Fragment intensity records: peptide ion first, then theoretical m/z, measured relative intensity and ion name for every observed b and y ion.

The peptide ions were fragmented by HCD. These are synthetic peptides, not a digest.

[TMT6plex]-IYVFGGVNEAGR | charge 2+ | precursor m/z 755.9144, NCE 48
pk 175.119 52 (y1) / pk 232.140 14 (y2) / pk 303.178 44 (y3)
pk 343.254 100 (b1) / pk 432.220 6 (y4) / pk 506.318 70 (b2)
pk 546.263 5 (y5) / pk 605.386 39 (b3) / pk 645.331 2 (y6)
pk 702.353 3 (y7) / pk 752.454 7 (b4) / pk 759.374 7 (y8)
pk 809.476 10 (b5) / pk 866.497 17 (b6) / pk 906.443 4 (y9)
pk 965.566 1 (b7) / pk 1005.511 3 (y10) / pk 1168.575 3 (y11)

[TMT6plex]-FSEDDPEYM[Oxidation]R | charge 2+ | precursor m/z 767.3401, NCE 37
pk 175.119 15 (y1) / pk 377.239 12 (b1) / pk 464.271 5 (b2)
pk 485.218 1 (y3) / pk 593.313 7 (b3) / pk 708.340 25 (b4)
pk 711.313 15 (y5) / pk 823.367 100 (b5) / pk 920.420 1 (b6)
pk 1049.463 16 (b7) / pk 1212.526 3 (b8)

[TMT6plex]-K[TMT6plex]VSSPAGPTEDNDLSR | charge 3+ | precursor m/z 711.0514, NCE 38
pk 175.119 39 (y1) / pk 262.151 14 (y2) / pk 294.218 27 (b1^2)
pk 343.752 26 (b2^2) / pk 375.235 98 (y3) / pk 387.268 74 (b3^2)
pk 430.784 100 (b4^2) / pk 479.310 7 (b5^2) / pk 490.262 9 (y4)
pk 514.829 71 (b6^2) / pk 523.741 14 (y9^2) / pk 543.340 78 (b7^2)
pk 552.252 4 (y10^2) / pk 587.428 26 (b1) / pk 591.866 4 (b8^2)
pk 604.305 79 (y5) / pk 636.297 10 (y12^2) / pk 642.390 14 (b9^2)
pk 686.497 14 (b2) / pk 706.911 13 (b10^2) / pk 719.332 30 (y6)
pk 764.425 28 (b11^2) / pk 773.529 16 (b3) / pk 821.446 3 (b12^2)
pk 848.374 23 (y7) / pk 860.561 24 (b4) / pk 878.960 24 (b13^2)
pk 949.422 25 (y8) / pk 979.018 8 (b15^2) / pk 1028.651 14 (b6)
pk 1046.475 28 (y9) / pk 1085.672 14 (b7) / pk 1103.496 36 (y10)
pk 1174.533 19 (y11) / pk 1271.586 25 (y12) / pk 1358.618 5 (y13)
pk 1445.650 5 (y14) / pk 1544.719 3 (y15)

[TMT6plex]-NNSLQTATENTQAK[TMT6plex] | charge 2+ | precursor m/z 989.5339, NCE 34
pk 344.213 40 (b1) / pk 376.276 100 (y1) / pk 447.313 81 (y2)
pk 458.256 38 (b2) / pk 545.288 69 (b3) / pk 546.298 12 (y8^2)
pk 575.371 35 (y3) / pk 658.372 83 (b4) / pk 676.419 34 (y4)
pk 786.431 88 (b5) / pk 790.462 54 (y5) / pk 887.478 50 (b6)
pk 919.505 26 (y6) / pk 958.516 55 (b7) / pk 1020.552 48 (y7)
pk 1059.563 19 (b8) / pk 1091.589 43 (y8) / pk 1188.606 16 (b9)
pk 1192.637 34 (y9) / pk 1302.649 14 (b10) / pk 1320.696 26 (y10)
pk 1433.780 9 (y11)

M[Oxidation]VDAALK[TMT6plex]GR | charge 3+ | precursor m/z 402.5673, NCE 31
pk 175.119 12 (y1) / pk 232.140 4 (y2) / pk 247.111 3 (b2)
pk 295.203 8 (y3^2) / pk 351.745 21 (y4^2) / pk 362.138 2 (b3)
pk 387.263 19 (y5^2) / pk 422.782 64 (y6^2) / pk 480.295 100 (y7^2)
pk 529.830 21 (y8^2)

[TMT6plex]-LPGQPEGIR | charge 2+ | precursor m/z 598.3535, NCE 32
pk 175.119 14 (y1) / pk 343.254 44 (b1) / pk 345.224 12 (y3)
pk 427.230 2 (y8^2) / pk 497.328 2 (b3) / pk 571.320 7 (y5)
pk 625.387 17 (b4) / pk 699.378 1 (y6) / pk 756.400 4 (y7)
pk 851.482 10 (b6) / pk 853.453 100 (y8) / pk 908.504 7 (b7)
pk 1021.588 8 (b8)

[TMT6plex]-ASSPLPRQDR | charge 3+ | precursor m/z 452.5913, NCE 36
pk 175.119 65 (y1) / pk 290.146 2 (y2) / pk 301.207 5 (b1)
pk 336.183 5 (y5^2) / pk 388.239 8 (b2) / pk 418.204 6 (y3)
pk 441.251 5 (y7^2) / pk 469.785 4 (b7^2) / pk 475.271 100 (b3)
pk 484.767 4 (y8^2) / pk 528.283 10 (y9^2) / pk 572.324 2 (b4)
pk 574.306 1 (y4) / pk 591.327 29 (b9^2) / pk 671.358 3 (y5)
pk 685.408 12 (b5)

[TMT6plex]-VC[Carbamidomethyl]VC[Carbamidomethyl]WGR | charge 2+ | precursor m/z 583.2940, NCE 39
pk 175.119 74 (y1) / pk 232.140 15 (y2) / pk 329.239 46 (b1)
pk 418.220 16 (y3) / pk 489.269 74 (b2) / pk 578.250 19 (y4)
pk 588.338 81 (b3) / pk 677.319 17 (y5) / pk 748.368 100 (b4)
pk 837.349 73 (y6) / pk 934.448 12 (b5) / pk 991.469 24 (b6)

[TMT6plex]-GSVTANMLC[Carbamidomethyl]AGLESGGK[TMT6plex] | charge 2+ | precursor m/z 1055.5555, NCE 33
pk 287.192 18 (b1) / pk 374.224 56 (b2) / pk 376.276 33 (y1)
pk 433.297 27 (y2) / pk 473.292 55 (b3) / pk 490.319 43 (y3)
pk 574.340 65 (b4) / pk 577.351 78 (y4) / pk 645.377 46 (b5)
pk 706.393 40 (y5) / pk 759.420 100 (b6) / pk 819.477 18 (y6)
pk 876.499 58 (y7) / pk 890.460 74 (b7) / pk 947.536 45 (y8)
pk 1003.544 48 (b8) / pk 1107.567 60 (y9) / pk 1163.575 30 (b9)
pk 1220.651 32 (y10) / pk 1234.612 15 (b10) / pk 1291.634 22 (b11)
pk 1351.691 18 (y11) / pk 1404.718 10 (b12) / pk 1465.734 15 (y12)
pk 1533.760 11 (b13) / pk 1536.771 13 (y13) / pk 1620.792 5 (b14)
pk 1637.819 12 (y14) / pk 1677.814 2 (b15) / pk 1734.835 2 (b16)
pk 1736.887 3 (y15) / pk 1823.919 2 (y16)

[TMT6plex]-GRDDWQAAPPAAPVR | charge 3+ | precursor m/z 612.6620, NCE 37
pk 175.119 18 (y1) / pk 222.150 2 (b2^2) / pk 257.161 2 (y5^2)
pk 279.664 12 (b3^2) / pk 305.687 15 (y6^2) / pk 337.177 100 (b4^2)
pk 354.214 42 (y7^2) / pk 371.240 5 (y3) / pk 425.251 2 (y9^2)
pk 430.217 7 (b5^2) / pk 442.277 4 (y4) / pk 443.293 1 (b2)
pk 494.246 37 (b6^2) / pk 513.314 6 (y5) / pk 529.764 40 (b7^2)
pk 558.320 2 (b3) / pk 565.283 41 (b8^2) / pk 610.367 36 (y6)
pk 613.809 10 (b9^2) / pk 662.336 2 (b10^2) / pk 673.347 7 (b4)
pk 697.854 12 (b11^2) / pk 707.420 63 (y7) / pk 733.373 13 (b12^2)
pk 778.457 12 (y8) / pk 781.899 1 (b13^2) / pk 831.433 4 (b14^2)
pk 849.494 13 (y9) / pk 859.426 2 (b5) / pk 977.553 3 (y10)
pk 987.485 3 (b6) / pk 1058.522 6 (b7) / pk 1129.559 15 (b8)
pk 1163.632 24 (y11) / pk 1278.659 2 (y12)

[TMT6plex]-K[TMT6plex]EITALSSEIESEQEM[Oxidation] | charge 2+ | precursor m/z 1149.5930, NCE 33
pk 166.053 31 (y1) / pk 295.096 16 (y2) / pk 423.154 16 (y3)
pk 587.428 12 (b1) / pk 639.229 5 (y5) / pk 644.897 14 (b8^2)
pk 709.419 100 (b9^2) / pk 716.471 14 (b2) / pk 765.961 49 (b10^2)
pk 829.555 18 (b3) / pk 830.482 70 (b11^2) / pk 873.998 26 (b12^2)
pk 930.602 18 (b4) / pk 938.519 28 (b13^2) / pk 1001.640 24 (b5)
pk 1002.549 34 (b14^2) / pk 1067.070 23 (b15^2) / pk 1114.724 31 (b6)
pk 1201.756 12 (b7) / pk 1288.788 6 (b8) / pk 1417.830 26 (b9)
pk 1530.914 11 (b10) / pk 1659.957 11 (b11)

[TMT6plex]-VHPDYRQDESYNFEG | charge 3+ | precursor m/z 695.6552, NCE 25
pk 205.082 5 (y2) / pk 329.239 3 (b1) / pk 339.692 2 (b4^2)
pk 352.150 6 (y3) / pk 466.298 6 (b2) / pk 563.304 1 (b7^2)
pk 620.817 6 (b8^2) / pk 678.377 6 (b4) / pk 685.339 6 (b9^2)
pk 728.855 11 (b10^2) / pk 810.386 26 (b11^2) / pk 867.408 100 (b12^2)
pk 940.942 32 (b13^2)

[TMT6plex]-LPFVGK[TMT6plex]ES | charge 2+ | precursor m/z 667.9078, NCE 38
pk 343.254 100 (b1) / pk 440.307 3 (b2) / pk 496.784 8 (y7^2)
pk 550.865 3 (b6^2) / pk 587.375 8 (b3) / pk 592.350 5 (y3)
pk 615.387 7 (b7^2) / pk 649.372 28 (y4) / pk 686.444 7 (b4)
pk 743.465 2 (b5) / pk 748.440 17 (y5) / pk 895.509 9 (y6)
pk 992.561 87 (y7)

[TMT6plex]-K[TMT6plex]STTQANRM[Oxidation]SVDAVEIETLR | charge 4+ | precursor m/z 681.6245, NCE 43
pk 175.119 100 (y1) / pk 288.203 13 (y2) / pk 294.218 10 (b1^2)
pk 337.734 7 (b2^2) / pk 388.258 7 (b3^2) / pk 389.251 28 (y3)
pk 438.781 12 (b4^2) / pk 449.270 6 (b8^3) / pk 502.811 32 (b5^2)
pk 518.293 15 (y4) / pk 538.329 25 (b6^2) / pk 587.428 10 (b1)
pk 595.351 28 (b7^2) / pk 598.658 6 (b12^3) / pk 622.337 7 (b13^3)
pk 631.377 35 (y5) / pk 655.359 6 (b14^3) / pk 760.420 24 (y6)
pk 859.488 13 (y7) / pk 897.483 5 (b12^2) / pk 930.525 36 (y8)
pk 1045.552 13 (y9) / pk 1144.621 10 (y10) / pk 1231.653 7 (y11)